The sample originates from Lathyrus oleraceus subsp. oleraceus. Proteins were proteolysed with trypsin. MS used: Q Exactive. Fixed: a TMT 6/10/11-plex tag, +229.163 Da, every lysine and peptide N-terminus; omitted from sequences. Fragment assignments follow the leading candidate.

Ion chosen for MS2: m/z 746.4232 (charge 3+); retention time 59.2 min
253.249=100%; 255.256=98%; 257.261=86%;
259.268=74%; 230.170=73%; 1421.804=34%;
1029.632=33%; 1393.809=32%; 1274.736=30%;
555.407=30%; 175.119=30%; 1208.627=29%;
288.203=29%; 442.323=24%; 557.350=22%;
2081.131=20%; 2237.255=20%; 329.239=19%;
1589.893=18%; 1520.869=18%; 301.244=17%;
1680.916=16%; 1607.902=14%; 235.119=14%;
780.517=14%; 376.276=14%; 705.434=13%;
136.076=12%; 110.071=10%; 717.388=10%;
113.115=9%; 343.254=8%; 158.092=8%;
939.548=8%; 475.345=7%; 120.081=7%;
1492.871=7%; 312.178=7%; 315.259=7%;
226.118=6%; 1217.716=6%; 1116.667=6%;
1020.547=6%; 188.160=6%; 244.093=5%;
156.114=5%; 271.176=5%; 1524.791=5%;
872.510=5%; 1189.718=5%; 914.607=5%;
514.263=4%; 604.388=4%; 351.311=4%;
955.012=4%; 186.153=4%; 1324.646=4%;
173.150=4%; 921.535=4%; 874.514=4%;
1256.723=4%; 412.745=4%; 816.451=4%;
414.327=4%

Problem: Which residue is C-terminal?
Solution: R, that is, arginine.

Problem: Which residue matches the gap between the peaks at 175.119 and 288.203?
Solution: It works out to 113.084, which fits leucine or isoleucine (L/I) (residue mass 113.084).

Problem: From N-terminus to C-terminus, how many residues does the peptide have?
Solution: Residues: 16.

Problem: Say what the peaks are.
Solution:
ion	m/z
y1	175.119
y2	288.203
y6	717.388
y7	816.451
y9	1020.547
y11	1208.627
y13	1680.916
y15(2+)	955.012
b1	329.239
b2	442.323
b3	557.350
b4	914.607
b5	1029.632
b6	1116.667
b7	1217.716
b8	1274.736
b9	1421.804
b10	1520.869
b11	1607.902
y1-17	158.092
y2-17	271.176
y4-17	514.263
b8-18	1256.723
b11-18	1589.893
a1	301.244
a2	414.327
a7	1189.718
a9	1393.809
a10	1492.871
precursor	2237.255
imm. F	120.081
cleaved tag	230.170

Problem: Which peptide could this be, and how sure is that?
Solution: VLDKDSTGFVSVNELR, 99%

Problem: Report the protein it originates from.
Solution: Calcium-binding protein cml13 (KIW84_025253, A0A9D5B8R2, Pisum sativum), residues 121 to 136.

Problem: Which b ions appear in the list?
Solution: b1, b2, b3, b4, b5, b6, b7, b8, b9, b10 and b11.

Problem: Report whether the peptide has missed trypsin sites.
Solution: 1: after K4.

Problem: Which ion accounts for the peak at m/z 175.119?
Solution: You are looking at y1 at m/z 175.119, which corresponds to the last residue (R), charge 1+.